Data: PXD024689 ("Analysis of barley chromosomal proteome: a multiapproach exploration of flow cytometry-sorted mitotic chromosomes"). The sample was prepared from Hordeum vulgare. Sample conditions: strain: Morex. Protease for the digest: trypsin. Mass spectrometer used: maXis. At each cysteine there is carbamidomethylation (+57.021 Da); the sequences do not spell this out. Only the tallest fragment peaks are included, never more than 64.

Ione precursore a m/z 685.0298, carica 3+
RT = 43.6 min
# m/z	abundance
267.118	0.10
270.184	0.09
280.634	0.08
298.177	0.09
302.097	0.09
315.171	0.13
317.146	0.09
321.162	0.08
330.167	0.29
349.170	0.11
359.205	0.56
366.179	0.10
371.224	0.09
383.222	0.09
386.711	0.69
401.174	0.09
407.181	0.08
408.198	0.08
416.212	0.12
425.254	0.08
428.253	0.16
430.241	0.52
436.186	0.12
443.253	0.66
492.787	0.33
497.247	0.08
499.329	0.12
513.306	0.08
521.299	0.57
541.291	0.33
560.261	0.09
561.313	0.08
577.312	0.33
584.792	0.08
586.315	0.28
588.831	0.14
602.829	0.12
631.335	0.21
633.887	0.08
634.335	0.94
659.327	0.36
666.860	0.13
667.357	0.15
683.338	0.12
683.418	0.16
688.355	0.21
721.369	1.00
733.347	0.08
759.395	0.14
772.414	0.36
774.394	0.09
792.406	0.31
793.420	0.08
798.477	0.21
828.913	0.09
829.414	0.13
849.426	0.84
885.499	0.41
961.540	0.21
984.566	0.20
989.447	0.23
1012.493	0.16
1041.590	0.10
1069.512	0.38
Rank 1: HLDHGVLLVGYGASGFAPSR - 99%
Molecular formula: C93H141N27O26 | Theoretical neutral mass: 2052.0541 Da | Error: +6.6 ppm | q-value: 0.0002 | Precursor neutral mass: 2052.068 Da | Residues the ladder does not order: H1-D3, H4-G5, P18-R20
Labelled peaks: 721.369 (y7) | 634.335 (y6) | 849.426 (y9) | 386.711 (b7++) | 443.253 (b8++) | 521.299 (b10++) | 359.205 (y3) | 430.241 (y4) | 885.499 (b8) | 1069.512 (y11) | 772.414 (b7) | 659.327 (b6) | 577.312 (y5) | 492.787 (b9++) | 792.406 (y8) | 330.167 (b6++) | 631.335 (b12++) | 984.566 (b9) | 1012.493 (y10) | 667.357 (b13++ isotope) | 666.860 (b13++) | 416.212 (y9-H2O++) | 602.829 (b11++) | 1041.590 (b10) | 366.179 (b3) | 270.184 (internal GVL) | 560.261 (b5) | 774.394 (y8-H2O) | 584.792 (y12++) | 280.634 (b5++) | 321.162 (b6-H2O++)